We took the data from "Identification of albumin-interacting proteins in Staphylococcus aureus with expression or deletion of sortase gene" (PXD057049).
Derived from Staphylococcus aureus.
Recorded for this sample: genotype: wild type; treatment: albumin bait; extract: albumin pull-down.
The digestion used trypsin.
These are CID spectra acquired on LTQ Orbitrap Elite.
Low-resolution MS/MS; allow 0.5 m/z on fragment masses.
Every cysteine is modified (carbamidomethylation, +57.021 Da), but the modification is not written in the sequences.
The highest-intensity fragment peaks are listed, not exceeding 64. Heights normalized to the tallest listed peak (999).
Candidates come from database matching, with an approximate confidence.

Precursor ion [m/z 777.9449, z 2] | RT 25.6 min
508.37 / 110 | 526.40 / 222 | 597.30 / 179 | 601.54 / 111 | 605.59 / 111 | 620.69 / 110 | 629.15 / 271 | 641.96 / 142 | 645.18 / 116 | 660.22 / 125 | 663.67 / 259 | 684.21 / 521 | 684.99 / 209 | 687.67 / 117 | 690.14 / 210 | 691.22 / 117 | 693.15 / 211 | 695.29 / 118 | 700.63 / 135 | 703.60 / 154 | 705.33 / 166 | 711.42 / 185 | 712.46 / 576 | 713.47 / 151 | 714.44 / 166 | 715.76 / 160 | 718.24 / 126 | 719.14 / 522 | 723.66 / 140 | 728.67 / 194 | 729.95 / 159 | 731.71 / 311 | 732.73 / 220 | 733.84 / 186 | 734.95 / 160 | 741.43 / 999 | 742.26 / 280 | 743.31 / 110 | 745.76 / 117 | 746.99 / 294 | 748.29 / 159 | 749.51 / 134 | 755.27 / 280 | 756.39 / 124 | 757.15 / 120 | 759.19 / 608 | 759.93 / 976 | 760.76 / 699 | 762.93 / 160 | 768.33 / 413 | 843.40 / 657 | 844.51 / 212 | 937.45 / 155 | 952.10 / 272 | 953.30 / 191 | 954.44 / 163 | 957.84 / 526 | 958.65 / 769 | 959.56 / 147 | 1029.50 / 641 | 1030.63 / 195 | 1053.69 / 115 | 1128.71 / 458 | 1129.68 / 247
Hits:
- VAQKVADELVQAGVK (0.99)
Mods: none
Formula: C68H119N19O22
Monoisotopic mass: 1553.8777 Da
Matched intensity: 33%
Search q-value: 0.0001
Protein: Redox-sensing transcriptional repressor Rex (rex, P60385)
Residues: 158-172
Precursor neutral mass: 1553.875 Da
Fragment matches: 508.37 is b5-H2O+, 526.40 is b5+, 597.30 is b6+, 601.54 is y6+, 629.15 is y12++, 693.15 is y13++, 712.46 is b7+, 713.47 is b7+ M+1, 714.44 is y7+, 728.67 is y14++, 843.40 is y8+, 844.51 is y8+ M+1, 958.65 is y9+, 959.56 is y9+ M+1, 1029.50 is y10+, 1030.63 is y10+ M+1, 1053.69 is b10+, 1128.71 is y11+, 1129.68 is y11+ M+1